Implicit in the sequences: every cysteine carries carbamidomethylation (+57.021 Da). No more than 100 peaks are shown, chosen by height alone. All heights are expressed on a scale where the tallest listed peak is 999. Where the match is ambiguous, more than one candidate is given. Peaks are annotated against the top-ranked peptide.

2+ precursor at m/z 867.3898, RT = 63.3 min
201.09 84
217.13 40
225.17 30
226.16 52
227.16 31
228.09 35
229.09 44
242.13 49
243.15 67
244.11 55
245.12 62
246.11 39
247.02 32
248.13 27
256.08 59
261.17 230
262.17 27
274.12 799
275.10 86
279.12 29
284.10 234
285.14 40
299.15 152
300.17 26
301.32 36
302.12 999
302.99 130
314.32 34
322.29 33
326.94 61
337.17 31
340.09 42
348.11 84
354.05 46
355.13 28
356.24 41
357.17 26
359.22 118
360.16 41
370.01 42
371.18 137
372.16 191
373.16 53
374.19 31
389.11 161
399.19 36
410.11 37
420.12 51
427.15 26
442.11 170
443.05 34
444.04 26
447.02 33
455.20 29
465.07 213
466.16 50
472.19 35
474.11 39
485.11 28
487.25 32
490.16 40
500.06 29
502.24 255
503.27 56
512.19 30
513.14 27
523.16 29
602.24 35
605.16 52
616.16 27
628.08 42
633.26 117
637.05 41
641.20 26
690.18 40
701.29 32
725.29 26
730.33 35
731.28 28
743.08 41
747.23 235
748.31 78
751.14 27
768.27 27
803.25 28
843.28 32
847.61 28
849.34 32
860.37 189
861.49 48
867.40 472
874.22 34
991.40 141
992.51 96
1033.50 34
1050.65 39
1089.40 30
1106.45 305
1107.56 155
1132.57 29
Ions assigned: 261.17 [y2+ +NK], 389.11 [y3+ +Q], 502.24 [y4+ +L], 633.26 [y5+ +M], 747.23 [y6+ +N], 860.37 [y7+ +L], 991.40 [y8+ +M], 1106.45 [y9+ +D], 302.12 [b2+ +DW], 465.07 [b3+ +Y], 628.08 [b4+ +Y], 874.22 [b6+ +DM], 371.18 [y3-H2O+], 372.16 [y3-NH3+], 1089.40 [y9-NH3+], 284.10 [b2-H2O+], 447.02 [b3-H2O+], 274.12 [a2+], 373.16 [y3-NH3+ iso1], 466.16 [b3+ iso1], 503.27 [y4+ iso1], 748.31 [y6+ iso1], 861.49 [y7+ iso1], 992.51 [y8+ iso1], 1107.56 [y9+ iso1]
Call: DWYYDMLNMLQNK (high, 99%)
Explained intensity: 57%
Bond coverage: 10 of 12
Residues whose order the peaks leave open: D1-W2, N12-K13

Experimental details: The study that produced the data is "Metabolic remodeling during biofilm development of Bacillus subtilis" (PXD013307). The analysed material came from Bacillus subtilis subsp. subtilis NCIB 3610 = ATCC 6051 = DSM 10. Experimental condition: strain: NCIB 3610; material: pellicle biofilm cells; time: 32 h. Digest: trypsin. Fragmented by HCD. The fragment scans are low resolution (about ±0.5 m/z).